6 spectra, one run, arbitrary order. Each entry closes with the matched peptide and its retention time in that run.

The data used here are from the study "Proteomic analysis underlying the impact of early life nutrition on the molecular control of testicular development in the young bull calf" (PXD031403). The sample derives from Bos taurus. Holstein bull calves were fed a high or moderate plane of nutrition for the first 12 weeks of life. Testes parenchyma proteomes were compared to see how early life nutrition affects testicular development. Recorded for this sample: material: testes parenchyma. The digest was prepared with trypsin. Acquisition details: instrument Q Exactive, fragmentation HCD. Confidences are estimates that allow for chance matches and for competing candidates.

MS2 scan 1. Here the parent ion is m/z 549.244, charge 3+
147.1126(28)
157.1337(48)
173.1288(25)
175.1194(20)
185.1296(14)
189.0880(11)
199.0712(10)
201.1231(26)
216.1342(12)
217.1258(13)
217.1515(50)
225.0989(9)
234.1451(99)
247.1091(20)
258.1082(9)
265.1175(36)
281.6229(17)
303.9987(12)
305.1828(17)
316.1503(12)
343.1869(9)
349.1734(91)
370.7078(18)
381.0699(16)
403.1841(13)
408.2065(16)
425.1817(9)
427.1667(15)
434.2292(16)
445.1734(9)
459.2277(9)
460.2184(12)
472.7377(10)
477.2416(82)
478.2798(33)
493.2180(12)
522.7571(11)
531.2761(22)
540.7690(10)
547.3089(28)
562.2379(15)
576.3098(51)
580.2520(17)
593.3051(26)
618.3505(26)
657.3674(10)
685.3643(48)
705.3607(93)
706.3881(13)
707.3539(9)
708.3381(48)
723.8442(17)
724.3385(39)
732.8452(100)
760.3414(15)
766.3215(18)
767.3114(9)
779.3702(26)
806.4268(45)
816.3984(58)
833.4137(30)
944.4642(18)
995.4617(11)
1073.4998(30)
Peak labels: y1 175.1194 | y4 478.2798 | y5 593.3051 | y6 708.3381 | y7 779.3702 | y9 995.4617 | b2 225.0989 | b5 493.2180 | b5^2 247.1091 | b6 580.2520 | b8 766.3215 | b6-18 562.2379 | b6-18^2 281.6229 | b9-18^2 425.1817
Proposed sequence: HSGPNSADTAN[Deamidated]DGFVR (0.99)
tR = 28.5 min

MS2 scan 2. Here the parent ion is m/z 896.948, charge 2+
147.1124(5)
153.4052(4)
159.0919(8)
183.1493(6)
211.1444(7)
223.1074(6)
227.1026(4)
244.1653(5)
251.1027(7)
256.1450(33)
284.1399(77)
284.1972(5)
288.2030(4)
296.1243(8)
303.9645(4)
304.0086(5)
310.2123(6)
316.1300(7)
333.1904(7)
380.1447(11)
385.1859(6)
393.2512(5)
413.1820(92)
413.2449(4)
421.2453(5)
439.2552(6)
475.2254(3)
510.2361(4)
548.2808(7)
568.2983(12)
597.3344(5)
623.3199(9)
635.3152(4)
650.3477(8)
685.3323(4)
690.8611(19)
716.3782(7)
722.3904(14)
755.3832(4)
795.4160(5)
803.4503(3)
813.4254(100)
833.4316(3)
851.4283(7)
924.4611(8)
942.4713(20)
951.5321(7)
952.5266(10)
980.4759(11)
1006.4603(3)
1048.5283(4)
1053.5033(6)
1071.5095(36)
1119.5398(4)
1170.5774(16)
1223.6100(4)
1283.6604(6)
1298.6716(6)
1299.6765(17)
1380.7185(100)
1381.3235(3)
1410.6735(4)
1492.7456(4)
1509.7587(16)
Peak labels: y1 147.1124 | y2 333.1904 | y4 548.2808 | y6 716.3782 | y7 813.4254 | y8 942.4713 | y9 1071.5095 | y10 1170.5774 | y11 1283.6604 | y12 1380.7185 | y12^2 690.8611 | y13 1509.7587 | y13^2 755.3832 | b2 284.1399 | b3 413.1820 | b4 510.2361 | b5 623.3199 | b6 722.3904 | b7 851.4283 | b8 980.4759 | y7-18 795.4160 | y8-18 924.4611 | y9-18 1053.5033 | y13-17 1492.7456 | a2 256.1450 | a3 385.1859 | PL-28 internal 183.1493 | PL internal 211.1444 | EP internal 227.1026 | PLV internal 310.2123 | WE internal 316.1300 | EPLV internal 439.2552 | PLVEE internal 568.2983 | immonium W 159.0919
Proposed sequence: PWEPLVEEPPASQWK (0.99)
tR = 83.0 min

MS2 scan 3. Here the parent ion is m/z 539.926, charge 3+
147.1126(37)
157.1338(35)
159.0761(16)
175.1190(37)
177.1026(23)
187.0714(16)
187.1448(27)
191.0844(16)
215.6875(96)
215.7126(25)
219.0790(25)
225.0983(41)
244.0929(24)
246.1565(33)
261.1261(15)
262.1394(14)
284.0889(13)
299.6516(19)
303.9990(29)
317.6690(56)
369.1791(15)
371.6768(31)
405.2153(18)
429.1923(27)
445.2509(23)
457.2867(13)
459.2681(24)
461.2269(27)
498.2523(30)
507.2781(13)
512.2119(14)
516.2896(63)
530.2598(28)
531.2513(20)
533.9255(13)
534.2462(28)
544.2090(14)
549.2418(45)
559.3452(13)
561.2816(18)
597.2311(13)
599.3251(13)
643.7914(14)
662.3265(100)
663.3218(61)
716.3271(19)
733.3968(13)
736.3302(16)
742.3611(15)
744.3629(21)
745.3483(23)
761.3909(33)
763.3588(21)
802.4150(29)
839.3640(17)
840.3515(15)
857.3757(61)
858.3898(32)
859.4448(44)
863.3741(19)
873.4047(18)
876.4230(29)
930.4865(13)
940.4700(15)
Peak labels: y1 147.1126 | y5^2 299.6516 | y7^2 371.6768 | y8 857.3757 | y8^2 429.1923 | b4 549.2418 | b5 662.3265 | b6 761.3909 | b7 876.4230 | b11^2 643.7914 | b13^2 736.3302 | y8-18 839.3640 | y8-17 840.3515 | b6-17 744.3629 | a6 733.3968 | parent-18^3 533.9255 | parent-17^3 534.2462
Proposed sequence: NDRYIVN[Deamidated]GSHEANK (0.99)
tR = 21.9 min

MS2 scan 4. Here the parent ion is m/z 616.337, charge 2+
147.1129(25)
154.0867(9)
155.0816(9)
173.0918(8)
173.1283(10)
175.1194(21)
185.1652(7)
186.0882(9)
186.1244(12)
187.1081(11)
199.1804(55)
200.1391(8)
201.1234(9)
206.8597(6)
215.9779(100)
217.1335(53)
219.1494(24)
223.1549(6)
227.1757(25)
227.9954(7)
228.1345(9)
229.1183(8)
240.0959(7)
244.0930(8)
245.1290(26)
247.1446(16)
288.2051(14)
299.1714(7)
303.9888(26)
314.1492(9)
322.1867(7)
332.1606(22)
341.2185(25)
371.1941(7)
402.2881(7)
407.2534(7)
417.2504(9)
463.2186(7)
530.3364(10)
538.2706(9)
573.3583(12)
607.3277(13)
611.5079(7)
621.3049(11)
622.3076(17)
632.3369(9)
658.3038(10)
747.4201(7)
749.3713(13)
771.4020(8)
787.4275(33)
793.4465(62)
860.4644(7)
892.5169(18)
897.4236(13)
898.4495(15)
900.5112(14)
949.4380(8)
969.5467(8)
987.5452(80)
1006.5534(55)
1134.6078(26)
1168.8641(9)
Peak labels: y1 175.1194 | y2 288.2051 | y3 417.2504 | y4 530.3364 | y6 787.4275 | y7 900.5112 | y8 987.5452 | y9 1134.6078 | b2 245.1290 | b3 332.1606 | y8-18 969.5467 | b3-18 314.1492 | a2 217.1335 | parent-18^2 607.3277 | IQE internal 371.1941
Proposed sequence: PFSIQELELR (0.99)
tR = 86.0 min

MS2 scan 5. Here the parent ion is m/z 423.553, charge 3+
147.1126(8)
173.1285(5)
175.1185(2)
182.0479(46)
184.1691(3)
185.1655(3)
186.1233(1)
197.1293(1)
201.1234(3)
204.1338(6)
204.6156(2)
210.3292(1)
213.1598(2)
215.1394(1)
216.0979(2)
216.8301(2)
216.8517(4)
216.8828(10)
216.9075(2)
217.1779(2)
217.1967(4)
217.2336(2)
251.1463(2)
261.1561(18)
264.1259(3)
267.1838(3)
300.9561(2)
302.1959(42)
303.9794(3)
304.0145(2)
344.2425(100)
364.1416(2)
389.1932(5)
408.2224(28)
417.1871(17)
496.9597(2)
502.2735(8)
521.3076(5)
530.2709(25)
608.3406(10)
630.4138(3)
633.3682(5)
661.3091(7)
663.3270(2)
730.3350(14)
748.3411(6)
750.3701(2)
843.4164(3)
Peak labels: y1 147.1126 | y2 261.1561 | y3 408.2224 | y3^2 204.6156 | y4 521.3076 | y5 608.3406 | b6 661.3091 | b7 748.3411 | b7-18 730.3350 | b8-18 843.4164
Proposed sequence: C[Carbamidomethyl]SSRAVSIFNK (0.99)
tR = 72.3 min

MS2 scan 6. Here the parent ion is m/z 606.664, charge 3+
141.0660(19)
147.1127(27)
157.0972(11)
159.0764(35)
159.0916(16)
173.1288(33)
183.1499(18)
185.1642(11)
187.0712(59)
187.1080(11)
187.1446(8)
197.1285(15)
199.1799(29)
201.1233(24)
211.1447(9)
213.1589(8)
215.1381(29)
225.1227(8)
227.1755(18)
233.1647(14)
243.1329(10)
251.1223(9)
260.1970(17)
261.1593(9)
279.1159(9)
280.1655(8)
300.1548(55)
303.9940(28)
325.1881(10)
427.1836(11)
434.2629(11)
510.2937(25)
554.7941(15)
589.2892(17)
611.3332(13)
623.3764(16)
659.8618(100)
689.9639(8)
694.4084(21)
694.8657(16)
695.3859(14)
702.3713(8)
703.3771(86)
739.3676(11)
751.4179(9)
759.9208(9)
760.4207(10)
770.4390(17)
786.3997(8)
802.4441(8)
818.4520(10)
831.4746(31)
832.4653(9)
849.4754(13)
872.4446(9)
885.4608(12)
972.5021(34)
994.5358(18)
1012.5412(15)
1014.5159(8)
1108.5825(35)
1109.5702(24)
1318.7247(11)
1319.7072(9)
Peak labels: y1 147.1127 | y2 260.1970 | y4 434.2629 | y6 694.4084 | y7 831.4746 | y8 994.5358 | y9 1108.5825 | y9^2 554.7941 | y10^2 611.3332 | y11 1318.7247 | y11^2 659.8618 | y12^2 703.3771 | y13^2 759.9208 | b2 187.0712 | b3 300.1548 | y12-17^2 694.8657 | a2 159.0764 | LS-28 internal 173.1288 | PI-28 internal 183.1499 | LL-28 internal 199.1799 | LS internal 201.1233 | PI internal 211.1447 | EL-28 internal 215.1381 | EL-18 internal 225.1227 | LL internal 227.1755 | FL-28 internal 233.1647 | EL internal 243.1329 | FL internal 261.1593 | PIN internal 325.1881 | y13^2+i 760.4207
Proposed sequence: GELLSPINYHFLSSLK (0.99)
tR = 96.9 min